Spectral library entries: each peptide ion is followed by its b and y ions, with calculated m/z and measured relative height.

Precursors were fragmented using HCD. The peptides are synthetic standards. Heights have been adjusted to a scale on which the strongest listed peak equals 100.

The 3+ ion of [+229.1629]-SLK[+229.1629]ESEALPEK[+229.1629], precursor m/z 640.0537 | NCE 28
mass = 301.689 ab = 12 annotation = y3++; mass = 317.202 ab = 2 annotation = b1; mass = 358.231 ab = 2 annotation = y4++; mass = 376.276 ab = 8 annotation = y1; mass = 394.276 ab = 3 annotation = b3++;
mass = 458.797 ab = 9 annotation = b4++; mass = 502.313 ab = 5 annotation = b5++; mass = 505.318 ab = 3 annotation = y2; mass = 566.834 ab = 23 annotation = b6++; mass = 602.371 ab = 100 annotation = y3;
mass = 658.895 ab = 96 annotation = b8++; mass = 707.421 ab = 1 annotation = b9++; mass = 715.455 ab = 6 annotation = y4; mass = 744.937 ab = 1 annotation = y9++; mass = 771.943 ab = 4 annotation = b10++;
mass = 786.492 ab = 5 annotation = y5; mass = 801.479 ab = 2 annotation = y10++; mass = 1002.567 ab = 2 annotation = y7; mass = 1203.698 ab = 1 annotation = b7; mass = 1316.783 ab = 2 annotation = b8

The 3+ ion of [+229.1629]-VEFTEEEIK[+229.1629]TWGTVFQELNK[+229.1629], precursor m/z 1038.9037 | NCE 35
mass = 329.239 ab = 64 annotation = b1; mass = 376.276 ab = 100 annotation = y1; mass = 458.281 ab = 86 annotation = b2; mass = 490.319 ab = 79 annotation = y2; mass = 603.403 ab = 64 annotation = y3;
mass = 605.350 ab = 29 annotation = b3; mass = 706.397 ab = 21 annotation = b4; mass = 732.445 ab = 50 annotation = y4; mass = 782.437 ab = 86 annotation = b9++; mass = 832.961 ab = 50 annotation = b10++;
mass = 835.440 ab = 36 annotation = b5; mass = 860.504 ab = 43 annotation = y5; mass = 926.001 ab = 29 annotation = b11++; mass = 954.511 ab = 36 annotation = b12++; mass = 964.482 ab = 43 annotation = b6;
mass = 1005.035 ab = 57 annotation = b13++; mass = 1007.572 ab = 100 annotation = y6; mass = 1011.593 ab = 79 annotation = y13++; mass = 1054.569 ab = 36 annotation = b14++; mass = 1076.114 ab = 14 annotation = y14++;
mass = 1093.525 ab = 71 annotation = b7; mass = 1106.641 ab = 29 annotation = y7; mass = 1128.104 ab = 21 annotation = b15++; mass = 1140.636 ab = 14 annotation = y15++; mass = 1192.133 ab = 21 annotation = b16++;
mass = 1205.157 ab = 7 annotation = y16++; mass = 1206.609 ab = 36 annotation = b8; mass = 1255.681 ab = 14 annotation = y17++; mass = 1256.654 ab = 29 annotation = b17++; mass = 1264.710 ab = 79 annotation = y9;
mass = 1313.196 ab = 7 annotation = b18++; mass = 1329.215 ab = 21 annotation = y18++; mass = 1370.218 ab = 7 annotation = b19++; mass = 1393.736 ab = 29 annotation = y19++; mass = 1450.789 ab = 36 annotation = y10;
mass = 1551.837 ab = 29 annotation = y11; mass = 1563.867 ab = 7 annotation = b9

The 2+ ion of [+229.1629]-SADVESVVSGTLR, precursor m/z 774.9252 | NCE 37
mass = 175.119 ab = 54 annotation = y1; mass = 288.203 ab = 8 annotation = y2; mass = 317.202 ab = 28 annotation = b1; mass = 388.239 ab = 14 annotation = b2; mass = 389.251 ab = 4 annotation = y3;
mass = 446.272 ab = 7 annotation = y4; mass = 503.266 ab = 100 annotation = b3; mass = 533.304 ab = 10 annotation = y5; mass = 602.335 ab = 22 annotation = b4; mass = 632.373 ab = 10 annotation = y6;
mass = 731.377 ab = 34 annotation = b5; mass = 818.409 ab = 48 annotation = b6; mass = 917.478 ab = 36 annotation = b7; mass = 947.516 ab = 20 annotation = y9; mass = 1016.546 ab = 22 annotation = b8;
mass = 1046.584 ab = 70 annotation = y10; mass = 1103.578 ab = 7 annotation = b9; mass = 1160.600 ab = 4 annotation = b10; mass = 1161.611 ab = 18 annotation = y11; mass = 1232.648 ab = 20 annotation = y12;
mass = 1261.647 ab = 6 annotation = b11

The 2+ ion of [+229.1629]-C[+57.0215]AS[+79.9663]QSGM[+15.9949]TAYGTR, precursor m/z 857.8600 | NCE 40
mass = 175.119 ab = 77 annotation = y1; mass = 276.167 ab = 10 annotation = y2; mass = 333.188 ab = 18 annotation = y3; mass = 390.201 ab = 100 annotation = b1; mass = 461.238 ab = 42 annotation = b2;
mass = 496.251 ab = 19 annotation = y4; mass = 567.289 ab = 74 annotation = y5; mass = 668.336 ab = 19 annotation = y6

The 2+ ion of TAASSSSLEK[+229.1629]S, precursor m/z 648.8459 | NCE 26
mass = 173.092 ab = 44 annotation = b2; mass = 244.129 ab = 29 annotation = b3; mass = 331.161 ab = 24 annotation = b4; mass = 463.308 ab = 36 annotation = y2; mass = 527.285 ab = 15 annotation = y8++;
mass = 562.803 ab = 38 annotation = y9++; mass = 592.350 ab = 79 annotation = y3; mass = 705.434 ab = 41 annotation = y4; mass = 792.466 ab = 66 annotation = y5; mass = 879.498 ab = 100 annotation = y6;
mass = 966.531 ab = 62 annotation = y7; mass = 1053.562 ab = 59 annotation = y8; mass = 1124.600 ab = 30 annotation = y9